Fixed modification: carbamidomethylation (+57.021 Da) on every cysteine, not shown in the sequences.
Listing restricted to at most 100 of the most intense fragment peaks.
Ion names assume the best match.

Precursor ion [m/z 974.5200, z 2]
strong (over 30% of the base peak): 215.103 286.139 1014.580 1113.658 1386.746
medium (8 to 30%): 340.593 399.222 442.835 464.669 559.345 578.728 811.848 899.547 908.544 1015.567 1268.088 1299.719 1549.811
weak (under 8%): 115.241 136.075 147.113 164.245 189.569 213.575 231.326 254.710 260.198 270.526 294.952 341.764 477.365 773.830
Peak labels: 147.113 = y1, 260.198 = y2, 559.345 = y5, 899.547 = y8, 1014.580 = y9, 1113.658 = y10, 1299.719 = y12, 1386.746 = y13, 1549.811 = y14, 215.103 = b2, 286.139 = b3, 399.222 = b4, 136.075 = imm Y
Sequence: DVAIYSGEVN[Deamidated]QVIADLIK
Confidence in the match: fairly confident, 85%
Not ruled out: DVAIYSGEVNQ[Deamidated]VIADLIK - doubtful, 10%
Theoretical neutral mass: 1947.0201 Da
Precursor error: +2.8 ppm
Matched intensity: 72%
Bonds covered: 11 of 17
Species: Homo sapiens
Precursor neutral mass: 1947.025 Da

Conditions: The sample was prepared from Homo sapiens. Digestion protease: trypsin. Method used for fragmentation: HCD.